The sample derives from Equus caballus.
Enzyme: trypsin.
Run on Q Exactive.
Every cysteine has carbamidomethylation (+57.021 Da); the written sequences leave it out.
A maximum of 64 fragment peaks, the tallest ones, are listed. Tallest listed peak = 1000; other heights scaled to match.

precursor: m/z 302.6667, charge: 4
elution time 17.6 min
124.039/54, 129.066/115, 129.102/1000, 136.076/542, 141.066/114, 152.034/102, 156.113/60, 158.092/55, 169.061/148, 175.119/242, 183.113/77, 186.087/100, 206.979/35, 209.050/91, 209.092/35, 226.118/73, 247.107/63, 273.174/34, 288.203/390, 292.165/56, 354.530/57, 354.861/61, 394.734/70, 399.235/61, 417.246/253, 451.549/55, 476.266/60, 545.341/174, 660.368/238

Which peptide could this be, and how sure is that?
1. AGQYKDKELR, 99%

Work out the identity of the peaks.
136.076 -> imm. Y, 288.203 -> y2, 417.246 -> y3, 175.119 -> y1, 660.368 -> y5, 545.341 -> y4, 129.066 -> b2, 186.087 -> internal GQ, 394.734 -> y6++, 399.235 -> y3-H2O, 476.266 -> y7++, 292.165 -> internal YK, 158.092 -> y1-NH3, 273.174 -> y4++

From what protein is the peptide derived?
Complement C3 (C3, A0A9L0RG95), residues 755 to 764.